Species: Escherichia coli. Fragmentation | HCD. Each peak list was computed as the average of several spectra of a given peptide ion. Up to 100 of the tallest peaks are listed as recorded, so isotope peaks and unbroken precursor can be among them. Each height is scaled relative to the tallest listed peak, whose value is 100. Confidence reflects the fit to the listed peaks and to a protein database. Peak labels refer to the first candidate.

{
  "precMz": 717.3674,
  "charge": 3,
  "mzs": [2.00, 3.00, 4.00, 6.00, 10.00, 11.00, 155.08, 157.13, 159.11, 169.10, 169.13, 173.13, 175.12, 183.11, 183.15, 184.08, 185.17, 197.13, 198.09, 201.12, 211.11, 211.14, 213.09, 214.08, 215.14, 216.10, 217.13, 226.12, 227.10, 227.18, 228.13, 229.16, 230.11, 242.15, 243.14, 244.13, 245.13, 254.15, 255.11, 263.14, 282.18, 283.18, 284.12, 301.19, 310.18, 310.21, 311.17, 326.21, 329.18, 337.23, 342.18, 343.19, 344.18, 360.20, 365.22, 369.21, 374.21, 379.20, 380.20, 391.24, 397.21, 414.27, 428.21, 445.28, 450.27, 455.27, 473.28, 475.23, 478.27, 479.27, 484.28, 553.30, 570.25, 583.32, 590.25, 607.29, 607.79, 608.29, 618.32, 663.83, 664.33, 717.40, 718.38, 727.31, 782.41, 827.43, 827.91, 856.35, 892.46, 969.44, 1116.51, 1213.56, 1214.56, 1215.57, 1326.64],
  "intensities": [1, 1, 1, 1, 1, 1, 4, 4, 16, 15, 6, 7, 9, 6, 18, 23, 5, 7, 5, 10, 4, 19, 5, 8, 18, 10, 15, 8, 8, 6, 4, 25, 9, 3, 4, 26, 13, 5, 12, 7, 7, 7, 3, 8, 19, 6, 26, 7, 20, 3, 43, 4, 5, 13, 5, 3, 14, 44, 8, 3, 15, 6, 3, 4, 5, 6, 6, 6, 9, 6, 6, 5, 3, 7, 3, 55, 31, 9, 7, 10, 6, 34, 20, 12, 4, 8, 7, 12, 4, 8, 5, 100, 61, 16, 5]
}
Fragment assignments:
y1	175.12
y3	360.20
y4	475.23
y5	590.25
y6	727.31
y7	856.35
y8	969.44
y9	1116.51
y10	1213.56
y10^2	607.29
y11	1326.64
y11^2	663.83
y15^2	827.91
b2	211.11
b3	310.18
b4	397.21
b6	553.30
b4-H2O	379.20
b5-H2O	478.27
a2	183.11
a3	282.18
a4	369.21
internal-GAS-H2O	198.09
internal-GAS	216.10
internal-SVG-H2O	226.12
internal-VGA	228.13
internal-SVG	244.13
internal-GASL	329.18
b4-H2O isotope	380.20
b5-H2O isotope	479.27
y10^2 isotope	607.79
y10^2 2nd isotope	608.29
y11^2 isotope	664.33
y10 isotope	1214.56
y10 2nd isotope	1215.57
Shortlist:
1. Q[-17.0265]VVSVGASLIPFLEHDDANR	99%
Modified residues: cyclisation to pyroglutamate on Q1; Chemical formula: C95H148N26O31; Protein: DNA-directed RNA polymerase subunit beta (rpoB, P0A8V2); Order not shown by the fragments: Q1-V2, A7-L9, A18-N19